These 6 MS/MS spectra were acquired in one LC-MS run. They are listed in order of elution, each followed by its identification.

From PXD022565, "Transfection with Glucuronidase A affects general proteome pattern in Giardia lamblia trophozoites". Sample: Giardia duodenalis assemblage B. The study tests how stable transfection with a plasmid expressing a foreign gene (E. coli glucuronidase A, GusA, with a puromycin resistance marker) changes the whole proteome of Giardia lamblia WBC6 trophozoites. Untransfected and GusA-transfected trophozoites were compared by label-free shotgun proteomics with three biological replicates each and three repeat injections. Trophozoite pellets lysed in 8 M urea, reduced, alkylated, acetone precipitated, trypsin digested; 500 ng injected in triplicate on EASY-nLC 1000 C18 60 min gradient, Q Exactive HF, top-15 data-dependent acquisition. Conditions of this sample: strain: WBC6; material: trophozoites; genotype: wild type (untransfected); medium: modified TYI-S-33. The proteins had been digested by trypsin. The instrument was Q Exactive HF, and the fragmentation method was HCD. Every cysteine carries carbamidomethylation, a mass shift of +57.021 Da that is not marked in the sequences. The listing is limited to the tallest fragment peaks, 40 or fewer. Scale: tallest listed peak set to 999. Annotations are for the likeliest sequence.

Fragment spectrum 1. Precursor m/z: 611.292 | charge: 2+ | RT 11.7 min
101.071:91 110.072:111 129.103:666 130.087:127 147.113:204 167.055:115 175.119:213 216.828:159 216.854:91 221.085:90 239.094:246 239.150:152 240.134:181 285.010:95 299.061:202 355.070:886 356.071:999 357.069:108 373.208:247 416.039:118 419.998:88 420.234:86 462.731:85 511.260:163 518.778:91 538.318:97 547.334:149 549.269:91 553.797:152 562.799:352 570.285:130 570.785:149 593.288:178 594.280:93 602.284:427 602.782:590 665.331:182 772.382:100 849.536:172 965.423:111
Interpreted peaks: y1 +K at 147.113, y5 at 593.288, y8 +ENE at 965.423, y1-H2O at 129.103, y1-NH3 at 130.087, y7-CH4SO at 772.382, b2-H2O at 239.150, b2-NH3 at 240.134, a1 at 101.071, prec-H2O²⁺ at 602.284, prec-NH3²⁺ at 602.782
Assignment: QKENEVEM(ox)AK
Certainty: 90%
Elemental formula: C49H84N14O20S
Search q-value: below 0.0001
Precursor neutral mass: 1220.569 Da

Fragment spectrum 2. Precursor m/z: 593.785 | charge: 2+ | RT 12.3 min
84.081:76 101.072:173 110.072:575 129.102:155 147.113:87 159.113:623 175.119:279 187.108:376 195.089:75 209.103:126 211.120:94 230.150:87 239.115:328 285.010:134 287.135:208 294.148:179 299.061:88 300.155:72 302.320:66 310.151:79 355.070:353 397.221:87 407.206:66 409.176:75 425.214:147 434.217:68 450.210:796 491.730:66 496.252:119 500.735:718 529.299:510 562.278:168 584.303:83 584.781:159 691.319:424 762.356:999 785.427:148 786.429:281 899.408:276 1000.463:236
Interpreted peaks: y1 +R at 175.119, y3 +MQ at 434.217, y4 +Q at 562.278, y5 +E at 691.319, y6 +A at 762.356, y7 +H at 899.408, y7²⁺ at 450.210, y8 +T at 1000.463, y8²⁺ at 500.735, b2 +SV at 187.108, b4 +TH at 425.214, b5 +A at 496.252, y8-H2O²⁺ at 491.730, b4-H2O at 407.206, a2 at 159.113, a4 at 397.221, prec-H2O²⁺ at 584.781, internal-HA at 209.103, internal-TH-CO at 211.120, internal-TH at 239.115, internal-THA at 310.151, imm Q at 101.072, imm H at 110.072
Assignment: SVTHAEQMQR
Certainty: 99%
Elemental formula: C47H79N17O17S
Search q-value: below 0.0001
Precursor neutral mass: 1185.555 Da

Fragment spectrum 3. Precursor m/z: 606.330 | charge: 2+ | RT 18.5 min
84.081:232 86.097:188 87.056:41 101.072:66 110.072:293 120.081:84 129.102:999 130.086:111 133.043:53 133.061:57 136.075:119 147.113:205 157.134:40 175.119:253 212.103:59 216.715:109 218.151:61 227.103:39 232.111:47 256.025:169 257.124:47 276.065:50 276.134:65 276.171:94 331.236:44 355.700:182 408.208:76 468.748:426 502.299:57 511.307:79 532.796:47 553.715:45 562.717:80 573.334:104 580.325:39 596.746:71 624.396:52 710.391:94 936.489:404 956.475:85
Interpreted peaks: y1 +R at 175.119, y4 +VLD at 502.299, y5 +A at 573.334, y6 +H at 710.391, y6²⁺ at 355.700, y8 +PE at 936.489, y8²⁺ at 468.748, y9²⁺ +K at 532.796, b2 +FK at 276.171, internal-PE at 227.103, imm K-NH3 at 84.081, imm L/I at 86.097, imm H at 110.072, imm F at 120.081
Assignment: FKPEHAVLDR
Certainty: 99%
Elemental formula: C55H86N16O15
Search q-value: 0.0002
Precursor neutral mass: 1210.645 Da

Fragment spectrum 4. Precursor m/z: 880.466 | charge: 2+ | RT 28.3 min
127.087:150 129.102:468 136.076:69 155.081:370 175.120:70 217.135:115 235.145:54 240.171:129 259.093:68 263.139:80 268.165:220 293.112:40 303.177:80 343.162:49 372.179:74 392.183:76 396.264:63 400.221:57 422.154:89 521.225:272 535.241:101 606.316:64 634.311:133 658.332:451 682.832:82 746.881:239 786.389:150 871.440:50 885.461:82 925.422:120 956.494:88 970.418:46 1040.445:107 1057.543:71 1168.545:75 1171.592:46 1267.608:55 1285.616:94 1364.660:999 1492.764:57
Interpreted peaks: y1 +R at 175.120, y2 +Q at 303.177, y7 at 925.422, y8 +D at 1040.445, y9 +K at 1168.545, y10 +V at 1267.608, y10²⁺ at 634.311, y11 +P at 1364.660, y11²⁺ at 682.832, y12 +K at 1492.764, y12²⁺ at 746.881, b2 +GP at 155.081, b3 +I at 268.165, b4 +K at 396.264, a2 at 127.087, a3 at 240.171, prec-H2O²⁺ at 871.440
Assignment: GPIKPVKDFMNTEQR
Certainty: 90%
Elemental formula: C77H126N22O23S
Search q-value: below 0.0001
Precursor neutral mass: 1758.917 Da

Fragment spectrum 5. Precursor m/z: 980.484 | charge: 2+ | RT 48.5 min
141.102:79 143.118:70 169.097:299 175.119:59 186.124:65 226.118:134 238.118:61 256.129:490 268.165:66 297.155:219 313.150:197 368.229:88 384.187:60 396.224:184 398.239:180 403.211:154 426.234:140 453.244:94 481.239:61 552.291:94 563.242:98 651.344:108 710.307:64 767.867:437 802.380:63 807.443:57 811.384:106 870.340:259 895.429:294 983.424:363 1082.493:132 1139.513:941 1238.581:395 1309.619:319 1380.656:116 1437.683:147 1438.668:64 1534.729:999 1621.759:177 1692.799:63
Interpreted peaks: y1 +R at 175.119, y3 +PM at 403.211, y4 +C at 563.242, y5 +F at 710.307, y6 +C at 870.340, y7 +I at 983.424, y8 +V at 1082.493, y9 +G at 1139.513, y10 +V at 1238.581, y11 +A at 1309.619, y12 +A at 1380.656, y13 +G at 1437.683, y14 +P at 1534.729, y14²⁺ at 767.867, y15 +S at 1621.759, y15²⁺ at 811.384, y16 +A at 1692.799, y17²⁺ +P at 895.429, b3 +GIP at 268.165, b5 +AS at 426.234, b8 +PGA at 651.344, y15-H2O²⁺ at 802.380, a2 at 143.118, a5 at 398.239, internal-PA-CO at 141.102, internal-PA at 169.097, internal-PGA at 226.118, internal-PAS-H2O at 238.118, internal-PAS at 256.129, internal-PGAA at 297.155, internal-ASPG at 313.150, internal-PGAAV at 396.224, internal-PGAAVG at 453.244, internal-PASPGA at 481.239
Assignment: GIPASPGAAVGVICFCPMR
Certainty: 99%
Elemental formula: C85H138N24O23S3
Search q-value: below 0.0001
Precursor neutral mass: 1958.953 Da

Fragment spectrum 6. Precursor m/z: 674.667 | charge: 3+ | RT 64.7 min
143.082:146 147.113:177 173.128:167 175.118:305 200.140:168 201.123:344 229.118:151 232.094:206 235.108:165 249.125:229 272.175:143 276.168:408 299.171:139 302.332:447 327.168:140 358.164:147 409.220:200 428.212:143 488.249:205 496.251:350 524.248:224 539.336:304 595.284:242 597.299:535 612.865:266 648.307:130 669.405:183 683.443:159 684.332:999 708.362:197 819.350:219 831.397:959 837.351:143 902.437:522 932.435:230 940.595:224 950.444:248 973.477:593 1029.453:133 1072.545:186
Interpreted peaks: y1 +R at 175.118, y3 +SF at 409.220, y4 +S at 496.251, y5 +T at 597.299, y6 +S at 684.332, y7 +F at 831.397, y8 +A at 902.437, y9 +A at 973.477, y10 +V at 1072.545, b3 +SGS at 232.094, b8 at 837.351, b9 +L at 950.444, b4-H2O at 327.168, b5-H2O at 428.212, b8-H2O at 819.350, b9-H2O at 932.435, internal-AA at 143.082, internal-SI-CO at 173.128, internal-SI at 201.123, internal-FS at 235.108, internal-TF at 249.125, internal-DEL at 358.164
Assignment: SGSITFDELVAAFSTSSFR
Certainty: 99%
Elemental formula: C90H136N22O31
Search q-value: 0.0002
Precursor neutral mass: 2020.979 Da